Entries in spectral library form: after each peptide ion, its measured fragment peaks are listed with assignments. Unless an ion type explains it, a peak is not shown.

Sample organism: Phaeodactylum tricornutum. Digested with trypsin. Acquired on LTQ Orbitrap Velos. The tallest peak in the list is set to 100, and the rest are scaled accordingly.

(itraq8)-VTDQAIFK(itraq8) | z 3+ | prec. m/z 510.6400
217.0810 / 7 internal-TD;
244.0930 / 5 internal-DQ;
299.6950 / 11 y2++;
305.2100 / 19 intact tag;
345.1390 / 9 internal-TDQ;
404.2780 / 50 b1+;
451.3150 / 71 y1+;
487.3160 / 4 b2-H2O+;
505.3250 / 16 b2+;
598.3830 / 100 y2+;
620.3510 / 35 b3+;
711.4670 / 18 y3+;
720.4190 / 7 a4+;
748.4100 / 66 b4+;
782.5060 / 5 y4+;
791.4510 / 9 a5+;
802.4240 / 4 b5-NH3+;
819.4480 / 77 b5+;
932.5260 / 7 b6+
ID confidence: 99%

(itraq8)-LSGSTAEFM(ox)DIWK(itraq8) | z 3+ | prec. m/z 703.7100
159.0920 / 8 Imm-W;
263.0700 / 10 internal-M(ox)D;
305.2100 / 4 intact tag;
319.2010 / 6 y2++;
375.7460 / 2 y3++;
376.1550 / 2 internal-M(ox)DI;
410.1380 / 18 internal-FM(ox)D;
418.2950 / 11 b1+;
451.3150 / 43 y1+;
505.3250 / 2 b2+;
506.7770 / 3 y5++;
539.1810 / 6 internal-EFM(ox)D;
580.3060 / 4 y6++;
637.3950 / 100 y2+;
649.3800 / 3 b4+;
682.3770 / 6 precursor-CH4SO+++;
697.7050 / 2 precursor-H2O+++;
821.4670 / 13 b6+;
865.5060 / 17 y4+;
950.5060 / 43 b7+;
1012.5420 / 9 y5+;
1097.5750 / 18 b8+;
1159.6110 / 4 y6+;
1244.6169 / 4 b9+;
1359.6370 / 15 b10+;
1472.7220 / 5 b11+
ID confidence: 99%

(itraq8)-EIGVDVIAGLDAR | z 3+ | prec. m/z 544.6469
102.0550 / 24 Imm-E;
157.0970 / 13 internal-GV;
175.1190 / 38 y1+;
187.1080 / 9 internal-VD-CO;
215.1030 / 19 internal-VD;
229.1190 / 9 internal-LD;
246.1560 / 46 y2+;
361.1840 / 12 y3+;
434.2530 / 70 b1+;
519.3390 / 11 a2+;
531.2880 / 59 y5+;
547.3390 / 17 b2+;
602.3250 / 78 y6+;
604.3600 / 42 b3+;
703.4270 / 10 b4+;
715.4120 / 40 y7+;
818.4540 / 100 b5+;
917.5240 / 40 b6+
ID confidence: 99%

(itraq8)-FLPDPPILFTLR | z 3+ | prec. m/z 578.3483
167.1180 / 2 internal-PP-CO;
175.1190 / 10 y1+;
183.1490 / 16 internal-LP-CO;
185.0920 / 9 internal-PD-CO;
195.1130 / 2 internal-PP;
211.1440 / 11 internal-LP;
213.0870 / 32 internal-PD;
261.1610 / 2 internal-LF;
271.1760 / 2 y2-NH3+;
288.2030 / 3 y2+;
308.1970 / 5 internal-PPI;
310.1400 / 3 internal-PDP;
324.2280 / 5 internal-PIL;
326.1700 / 3 internal-LPD;
372.2210 / 2 y3-NH3+;
389.2520 / 6 y3+;
421.2810 / 4 internal-PPIL;
424.2830 / 13 a1+;
430.2730 / 20 y7++;
452.2780 / 100 b1+;
478.7990 / 70 y8++;
519.2910 / 2 y4-NH3+;
536.3180 / 24 y4+;
537.3700 / 11 a2+;
565.3610 / 69 b2+;
649.4030 / 46 y5+;
762.4870 / 24 y6+;
777.4410 / 71 b4+;
842.5190 / 3 y7-NH3+;
859.5390 / 91 y7+;
874.4930 / 6 b5+;
939.5740 / 3 y8-NH3+;
956.5920 / 56 y8+;
1071.6169 / 4 y9+;
1168.6591 / 3 y10+
ID confidence: 99%